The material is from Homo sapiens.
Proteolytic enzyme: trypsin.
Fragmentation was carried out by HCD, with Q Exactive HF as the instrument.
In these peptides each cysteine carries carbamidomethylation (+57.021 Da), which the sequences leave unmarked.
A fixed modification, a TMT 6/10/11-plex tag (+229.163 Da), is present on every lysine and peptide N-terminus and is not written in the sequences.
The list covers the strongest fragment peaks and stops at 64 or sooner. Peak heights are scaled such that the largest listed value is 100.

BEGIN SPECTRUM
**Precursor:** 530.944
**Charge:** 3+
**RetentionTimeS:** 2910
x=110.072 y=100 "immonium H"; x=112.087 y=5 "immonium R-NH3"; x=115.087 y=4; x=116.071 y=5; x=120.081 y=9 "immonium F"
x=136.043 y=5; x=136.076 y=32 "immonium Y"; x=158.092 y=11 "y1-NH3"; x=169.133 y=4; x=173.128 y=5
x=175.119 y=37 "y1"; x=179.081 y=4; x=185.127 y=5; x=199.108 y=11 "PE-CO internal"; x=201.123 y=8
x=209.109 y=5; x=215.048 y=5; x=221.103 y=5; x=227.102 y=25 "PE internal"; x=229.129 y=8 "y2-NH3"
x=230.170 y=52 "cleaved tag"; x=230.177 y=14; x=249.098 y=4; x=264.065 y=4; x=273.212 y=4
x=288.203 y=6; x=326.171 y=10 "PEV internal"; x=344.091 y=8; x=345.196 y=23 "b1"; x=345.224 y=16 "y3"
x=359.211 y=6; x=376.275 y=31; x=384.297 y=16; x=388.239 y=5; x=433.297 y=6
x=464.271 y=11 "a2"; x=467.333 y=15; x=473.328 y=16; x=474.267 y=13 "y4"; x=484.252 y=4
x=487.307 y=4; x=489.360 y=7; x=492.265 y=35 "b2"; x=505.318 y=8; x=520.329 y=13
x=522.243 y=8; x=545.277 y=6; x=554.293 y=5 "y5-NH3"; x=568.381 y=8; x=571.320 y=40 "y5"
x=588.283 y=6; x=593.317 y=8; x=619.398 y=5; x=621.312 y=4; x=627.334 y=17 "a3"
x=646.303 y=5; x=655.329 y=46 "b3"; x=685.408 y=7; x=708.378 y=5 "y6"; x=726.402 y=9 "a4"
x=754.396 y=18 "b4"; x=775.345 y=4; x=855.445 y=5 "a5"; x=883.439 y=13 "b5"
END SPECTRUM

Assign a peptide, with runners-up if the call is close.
{"N[Deamidated]FYVEHPEVAR": "99%"}

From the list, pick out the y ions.
y1, y3, y4, y5 and y6.

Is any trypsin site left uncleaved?
No missed cleavages.

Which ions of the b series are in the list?
b1, b2, b3, b4 and b5.